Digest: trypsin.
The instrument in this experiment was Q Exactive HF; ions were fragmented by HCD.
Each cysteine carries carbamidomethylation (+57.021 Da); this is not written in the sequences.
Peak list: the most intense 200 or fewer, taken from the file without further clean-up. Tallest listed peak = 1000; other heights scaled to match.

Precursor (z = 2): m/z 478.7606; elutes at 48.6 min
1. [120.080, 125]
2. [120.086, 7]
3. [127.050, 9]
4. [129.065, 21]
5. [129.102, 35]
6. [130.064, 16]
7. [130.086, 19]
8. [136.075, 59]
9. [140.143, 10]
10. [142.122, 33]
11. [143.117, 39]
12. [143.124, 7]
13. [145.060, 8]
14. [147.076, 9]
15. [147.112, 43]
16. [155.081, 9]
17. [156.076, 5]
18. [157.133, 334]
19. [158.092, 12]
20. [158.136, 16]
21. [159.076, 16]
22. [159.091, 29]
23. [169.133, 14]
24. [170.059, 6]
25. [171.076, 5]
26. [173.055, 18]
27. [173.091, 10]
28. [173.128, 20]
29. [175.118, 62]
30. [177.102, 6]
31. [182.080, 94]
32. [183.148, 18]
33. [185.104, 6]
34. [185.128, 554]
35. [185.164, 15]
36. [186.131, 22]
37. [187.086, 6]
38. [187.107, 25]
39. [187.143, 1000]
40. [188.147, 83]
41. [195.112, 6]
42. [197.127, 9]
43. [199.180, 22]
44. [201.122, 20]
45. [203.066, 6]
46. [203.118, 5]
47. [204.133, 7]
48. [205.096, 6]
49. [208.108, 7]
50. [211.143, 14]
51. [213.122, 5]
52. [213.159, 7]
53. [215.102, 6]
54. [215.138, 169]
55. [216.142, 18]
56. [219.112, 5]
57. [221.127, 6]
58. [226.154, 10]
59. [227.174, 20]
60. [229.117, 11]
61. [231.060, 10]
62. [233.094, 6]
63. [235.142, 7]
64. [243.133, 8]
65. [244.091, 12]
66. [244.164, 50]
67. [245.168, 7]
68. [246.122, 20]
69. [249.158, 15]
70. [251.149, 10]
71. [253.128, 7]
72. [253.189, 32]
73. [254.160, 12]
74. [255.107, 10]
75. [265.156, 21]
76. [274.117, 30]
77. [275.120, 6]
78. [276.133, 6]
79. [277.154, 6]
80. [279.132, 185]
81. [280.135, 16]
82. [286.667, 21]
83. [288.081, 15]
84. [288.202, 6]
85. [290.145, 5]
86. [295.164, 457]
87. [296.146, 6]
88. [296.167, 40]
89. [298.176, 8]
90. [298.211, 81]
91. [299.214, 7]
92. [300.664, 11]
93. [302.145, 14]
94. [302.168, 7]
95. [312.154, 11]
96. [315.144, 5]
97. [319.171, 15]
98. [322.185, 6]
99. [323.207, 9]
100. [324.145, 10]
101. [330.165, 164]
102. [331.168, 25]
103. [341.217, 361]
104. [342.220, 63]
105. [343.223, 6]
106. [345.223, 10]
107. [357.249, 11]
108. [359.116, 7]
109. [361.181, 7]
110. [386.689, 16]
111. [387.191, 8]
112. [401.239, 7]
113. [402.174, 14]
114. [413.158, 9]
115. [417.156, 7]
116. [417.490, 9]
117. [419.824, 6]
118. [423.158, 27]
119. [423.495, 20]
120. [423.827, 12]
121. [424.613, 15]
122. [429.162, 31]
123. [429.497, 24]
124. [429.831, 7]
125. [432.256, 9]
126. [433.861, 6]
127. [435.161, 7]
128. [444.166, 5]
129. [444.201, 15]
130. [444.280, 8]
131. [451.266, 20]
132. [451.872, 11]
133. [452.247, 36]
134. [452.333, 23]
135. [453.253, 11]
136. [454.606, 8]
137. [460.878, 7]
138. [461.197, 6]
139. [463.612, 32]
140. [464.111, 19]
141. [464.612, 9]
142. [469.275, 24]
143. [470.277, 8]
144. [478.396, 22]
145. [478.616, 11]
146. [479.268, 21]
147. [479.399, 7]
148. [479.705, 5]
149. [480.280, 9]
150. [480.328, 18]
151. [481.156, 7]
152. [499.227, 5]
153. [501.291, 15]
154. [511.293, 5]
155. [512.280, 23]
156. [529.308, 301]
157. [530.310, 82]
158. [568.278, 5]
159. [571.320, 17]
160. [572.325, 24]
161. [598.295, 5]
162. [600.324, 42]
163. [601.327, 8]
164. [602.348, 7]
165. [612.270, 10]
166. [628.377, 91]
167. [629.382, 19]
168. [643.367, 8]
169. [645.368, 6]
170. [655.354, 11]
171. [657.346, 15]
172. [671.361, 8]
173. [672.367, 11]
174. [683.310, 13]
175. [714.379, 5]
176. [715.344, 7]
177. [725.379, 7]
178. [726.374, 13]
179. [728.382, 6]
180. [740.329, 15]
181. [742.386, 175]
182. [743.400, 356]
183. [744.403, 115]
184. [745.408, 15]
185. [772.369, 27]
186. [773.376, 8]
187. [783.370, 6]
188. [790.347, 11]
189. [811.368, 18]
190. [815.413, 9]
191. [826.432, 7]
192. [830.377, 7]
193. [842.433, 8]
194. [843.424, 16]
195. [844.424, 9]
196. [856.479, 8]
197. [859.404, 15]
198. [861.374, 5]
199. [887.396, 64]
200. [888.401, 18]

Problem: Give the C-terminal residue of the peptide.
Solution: Lysine, symbol K.

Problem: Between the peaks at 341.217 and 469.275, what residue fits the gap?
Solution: Subtraction gives 128.058, which matches the residue mass of glutamine (Q) (128.059).

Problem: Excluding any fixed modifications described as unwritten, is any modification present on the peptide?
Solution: No reportable modification.

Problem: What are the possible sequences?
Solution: TISWQPPK (prob. 99%)

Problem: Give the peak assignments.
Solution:
129.102  y1-H2O
130.086  y1-NH3
147.112  y1
159.091  Imm-W
187.143  a2
188.147  a2+i
197.127  b2-H2O
215.138  b2
216.142  b2+i
226.154  y2-H2O
235.142  y4(2+)
244.164  y2
245.168  y2+i
302.168  b3
323.207  y3-H2O
341.217  y3
342.220  y3+i
343.223  y3+2i
402.174  int SWQ
451.266  y4-H2O
452.247  y4-NH3
453.253  y4-NH3+i
469.275  y4
470.277  y4+i
499.227  int SWQP
598.295  b5-H2O
655.354  y5
742.386  y6

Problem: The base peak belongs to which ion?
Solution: Peak m/z 187.143 -> a2: the first 2 residues (TI), charge 1+, minus CO.

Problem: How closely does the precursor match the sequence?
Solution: The m/z should be 478.7636 in theory, so the error is -6.3 ppm.

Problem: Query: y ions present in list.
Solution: y1, y2, y3, y4, y5 and y6.